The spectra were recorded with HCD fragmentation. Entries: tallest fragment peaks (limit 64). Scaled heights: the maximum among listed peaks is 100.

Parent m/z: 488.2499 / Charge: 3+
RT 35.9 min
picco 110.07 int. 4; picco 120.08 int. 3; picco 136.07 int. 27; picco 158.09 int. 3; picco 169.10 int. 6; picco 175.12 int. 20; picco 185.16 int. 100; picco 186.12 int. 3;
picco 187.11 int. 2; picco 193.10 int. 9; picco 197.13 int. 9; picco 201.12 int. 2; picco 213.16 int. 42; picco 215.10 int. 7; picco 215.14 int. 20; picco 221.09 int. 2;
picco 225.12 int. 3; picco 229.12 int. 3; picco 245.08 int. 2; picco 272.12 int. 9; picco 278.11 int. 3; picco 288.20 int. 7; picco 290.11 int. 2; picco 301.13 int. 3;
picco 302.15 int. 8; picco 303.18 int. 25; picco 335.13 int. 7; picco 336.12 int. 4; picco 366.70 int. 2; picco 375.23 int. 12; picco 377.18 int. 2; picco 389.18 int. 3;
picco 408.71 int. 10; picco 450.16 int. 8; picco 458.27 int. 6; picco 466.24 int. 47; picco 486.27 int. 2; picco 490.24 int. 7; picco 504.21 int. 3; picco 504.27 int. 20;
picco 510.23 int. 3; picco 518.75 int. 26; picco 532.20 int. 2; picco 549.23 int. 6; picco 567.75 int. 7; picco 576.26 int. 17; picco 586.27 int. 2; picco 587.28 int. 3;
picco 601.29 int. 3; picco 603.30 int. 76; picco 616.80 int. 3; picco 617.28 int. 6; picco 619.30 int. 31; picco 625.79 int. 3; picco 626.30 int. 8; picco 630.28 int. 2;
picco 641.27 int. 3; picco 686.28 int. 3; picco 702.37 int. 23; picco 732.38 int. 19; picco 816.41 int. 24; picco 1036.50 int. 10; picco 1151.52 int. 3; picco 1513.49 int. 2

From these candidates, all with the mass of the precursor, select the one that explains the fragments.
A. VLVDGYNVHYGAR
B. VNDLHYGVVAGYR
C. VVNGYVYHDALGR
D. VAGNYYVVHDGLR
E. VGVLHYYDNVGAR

A: VLVDGYNVHYGAR. Matching b and y ions: 15 for A, 2 for B, 1 for C, 2 for D and 2 for E.

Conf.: 99%
Peak annotations: a2 at 185.16; y5 at 603.30; y4 at 466.24; b2 at 213.16; imm(Y) at 136.07; y9 2+ at 518.75; y3 at 303.18; y7 at 816.41; y6 at 702.37; y1 at 175.12; y10 2+ at 576.26; y7 2+ at 408.71; y9 at 1036.50; internal GY-CO at 193.10; internal VDG at 272.12; internal DGYN at 450.16; y5 2+ at 302.15; internal GYN at 335.13; y10-NH3 2+ at 567.75; internal VD at 215.10; y8 2+ at 490.24; y11-NH3 2+ at 617.28; imm(H) at 110.07; internal DGY at 336.12; y11 2+ at 625.79; y10 at 1151.52; internal YN at 278.11; y1-NH3 at 158.09; y11-H2O 2+ at 616.80; internal HY at 301.13; y9-NH3 2+ at 510.23; internal VD-CO at 187.11; internal GY at 221.09; internal YNV at 377.18; y5-NH3 at 586.27